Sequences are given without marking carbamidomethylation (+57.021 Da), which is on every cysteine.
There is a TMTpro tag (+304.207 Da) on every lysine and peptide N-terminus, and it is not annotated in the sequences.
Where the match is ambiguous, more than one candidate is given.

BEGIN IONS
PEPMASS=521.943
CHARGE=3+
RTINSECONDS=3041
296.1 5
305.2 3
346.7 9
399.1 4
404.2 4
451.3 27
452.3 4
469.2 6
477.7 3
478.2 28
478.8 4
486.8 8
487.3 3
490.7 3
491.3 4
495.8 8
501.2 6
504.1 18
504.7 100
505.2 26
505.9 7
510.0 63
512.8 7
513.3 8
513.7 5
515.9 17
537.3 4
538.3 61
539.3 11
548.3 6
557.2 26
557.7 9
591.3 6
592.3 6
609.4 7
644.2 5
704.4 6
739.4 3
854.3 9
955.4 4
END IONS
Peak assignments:
451.3	y(1) +K
538.3	y(2) +S
609.4	y(3) +A
305.2	y(3)(2+)
486.8	y(6)(2+) +FDT
592.3	b(3) +DGD
739.4	b(4) +F
854.3	b(5) +D
955.4	b(6) +T
557.2	b(8)(2+) +AS
591.3	y(3)-18
346.7	y(4)-18(2+)
469.2	b(6)-18(2+)
504.7	b(7)-18(2+)
548.3	b(8)-18(2+)
515.9	precursor-18(3+)
452.3	y(1) iso1
539.3	y(2) iso1
Assignment: DGDFDTASK
Posterior probability: 99%
Formula: C55[13C]14H108N12[15N]4O24
Calculated monoisotopic mass: 1562.8073 Da
Explained intensity: 58%
Backbone bonds with an ion: 6 of 8
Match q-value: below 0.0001
Protein match: Chaperone protein ClpB (clpB, A0A291QCB4)
Order taken from the database: D1-D3

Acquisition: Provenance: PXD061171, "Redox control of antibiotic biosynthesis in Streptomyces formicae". Species of origin: Streptomyces formicae. Sample conditions: material: whole-cell biomass; medium: SFM agar; time: 5 days growth. Enzymatic digestion was performed using trypsin. Spectra were recorded on Orbitrap Eclipse using CID fragmentation. MS2 resolution: low (0.5 m/z tolerance).